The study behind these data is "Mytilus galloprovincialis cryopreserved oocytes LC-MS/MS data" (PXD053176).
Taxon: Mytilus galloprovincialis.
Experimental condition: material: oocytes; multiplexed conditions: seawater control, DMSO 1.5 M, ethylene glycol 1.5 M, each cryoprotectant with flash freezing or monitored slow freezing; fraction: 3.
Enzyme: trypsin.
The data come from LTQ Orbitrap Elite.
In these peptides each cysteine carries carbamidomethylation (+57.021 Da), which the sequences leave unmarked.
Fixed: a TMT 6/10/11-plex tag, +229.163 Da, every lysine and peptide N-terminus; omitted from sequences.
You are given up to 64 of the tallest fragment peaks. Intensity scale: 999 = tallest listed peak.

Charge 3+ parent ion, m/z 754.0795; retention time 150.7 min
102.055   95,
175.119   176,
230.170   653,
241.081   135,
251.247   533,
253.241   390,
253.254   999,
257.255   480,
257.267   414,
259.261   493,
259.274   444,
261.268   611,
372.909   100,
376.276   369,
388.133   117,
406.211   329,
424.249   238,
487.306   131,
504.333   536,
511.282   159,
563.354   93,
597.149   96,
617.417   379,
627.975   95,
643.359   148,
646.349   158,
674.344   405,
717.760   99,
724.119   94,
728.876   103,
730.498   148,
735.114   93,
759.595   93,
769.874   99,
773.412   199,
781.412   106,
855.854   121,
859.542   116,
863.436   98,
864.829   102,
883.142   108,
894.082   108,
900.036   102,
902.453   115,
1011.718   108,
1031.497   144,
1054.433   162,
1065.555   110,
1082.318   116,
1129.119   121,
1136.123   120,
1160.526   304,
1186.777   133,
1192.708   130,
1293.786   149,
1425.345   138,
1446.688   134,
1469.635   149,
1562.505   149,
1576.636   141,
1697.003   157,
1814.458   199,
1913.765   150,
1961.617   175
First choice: GHSYVEEELQEIIQK, confident
Modified residues: only the fixed ones
Molecular formula: C95[13C]8H164N22[15N]2O32
Monoisotopic mass: 2259.2153 Da
Precursor error: +0.6 ppm
Matched intensity: 29%
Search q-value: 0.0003
Protein: MFS transporter, SP family, solute carrier family 2 (Myo-inositol transporter), member 13 (MGAL_10B083877, A0A8B6D553)
Position in protein: 273-287
Species: Mytilus galloprovincialis
Measured neutral mass: 2259.217 Da
Peak labels:
102.06	Imm-E
230.17	intact tag
376.28	y1
388.13	EEE internal
424.25	b2
487.31	y2-NH3
504.33	y2
511.28	b3
617.42	y3
646.35	a4
674.34	b4
730.50	y4
773.41	b5
859.54	y5
902.45	b6
1031.50	b7